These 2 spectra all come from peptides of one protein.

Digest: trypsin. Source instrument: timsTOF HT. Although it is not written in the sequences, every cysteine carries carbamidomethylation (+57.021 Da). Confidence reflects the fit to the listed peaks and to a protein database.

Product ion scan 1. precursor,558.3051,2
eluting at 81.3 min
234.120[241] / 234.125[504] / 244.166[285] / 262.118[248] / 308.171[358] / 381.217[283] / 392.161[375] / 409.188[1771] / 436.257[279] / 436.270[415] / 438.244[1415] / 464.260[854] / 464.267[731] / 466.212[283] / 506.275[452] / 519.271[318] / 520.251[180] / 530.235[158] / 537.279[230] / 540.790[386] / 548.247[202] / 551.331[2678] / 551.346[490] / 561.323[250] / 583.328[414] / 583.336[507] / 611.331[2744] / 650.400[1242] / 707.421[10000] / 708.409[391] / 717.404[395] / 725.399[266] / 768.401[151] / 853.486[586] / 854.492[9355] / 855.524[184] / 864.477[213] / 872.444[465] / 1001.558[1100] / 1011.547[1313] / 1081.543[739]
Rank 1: NFFGVLGHPK [very high, 99%]
Explained peaks: 707.421: y7; 854.492: y8; 551.331: y5; 409.188: b3; 438.244: y4; 650.400: y6; 1001.558: y9; 234.125: a2; 872.444: b8; 392.161: b3-NH3; 308.171: LGH internal; 244.166: y2; 466.212: b4; 262.118: b2; 548.247: b5-NH3

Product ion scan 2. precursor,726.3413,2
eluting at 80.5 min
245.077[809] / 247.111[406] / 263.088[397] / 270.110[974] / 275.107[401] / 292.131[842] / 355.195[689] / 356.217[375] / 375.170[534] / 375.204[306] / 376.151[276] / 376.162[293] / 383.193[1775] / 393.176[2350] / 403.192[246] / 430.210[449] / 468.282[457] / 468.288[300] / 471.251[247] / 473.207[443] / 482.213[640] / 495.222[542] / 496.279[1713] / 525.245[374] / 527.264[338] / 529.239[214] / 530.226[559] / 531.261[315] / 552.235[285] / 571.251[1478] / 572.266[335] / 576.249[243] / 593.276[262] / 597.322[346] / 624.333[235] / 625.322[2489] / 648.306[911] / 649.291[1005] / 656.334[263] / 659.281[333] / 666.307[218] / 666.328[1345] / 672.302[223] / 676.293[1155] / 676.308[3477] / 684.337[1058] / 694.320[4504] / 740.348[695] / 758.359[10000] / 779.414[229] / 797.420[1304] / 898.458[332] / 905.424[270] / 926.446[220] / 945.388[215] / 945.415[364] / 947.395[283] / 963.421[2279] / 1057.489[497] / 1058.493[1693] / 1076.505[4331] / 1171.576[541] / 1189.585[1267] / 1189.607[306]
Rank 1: QYTPGFPGDLIED [very high, 99%]
Explained peaks: 758.359: y7; 694.320: b6; 1076.505: b10; 676.308: b6-H2O; 625.322: PGDLIE internal; 393.176: b3; 963.421: b9; 383.193: PGDL internal; 496.279: PGDLI internal; 1058.493: b10-H2O; 571.251: PGFPGD internal; 666.328: a6; 1189.585: b11; 270.110: PGD internal; 292.131: b2; 245.077: y2-H2O; 740.348: y7-H2O; 530.226: b5-NH3; 1171.576: b11-H2O; 375.170: b3-H2O; 473.207: b4-NH3; 275.107: b2-NH3; 263.088: y2; 356.217: LIE internal; 945.415: b9-H2O; 376.151: b3-NH3; 905.424: y8; 471.251: y4-H2O; 529.239: b5-H2O

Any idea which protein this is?
Virion protein (A0A6M4B7P5, Pseudomonas phage).

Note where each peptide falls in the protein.
QYTPGFPGDLIED (9-21), NFFGVLGHPK (83-92).

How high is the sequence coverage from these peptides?
Out of 211 residues, 23; that is 11%.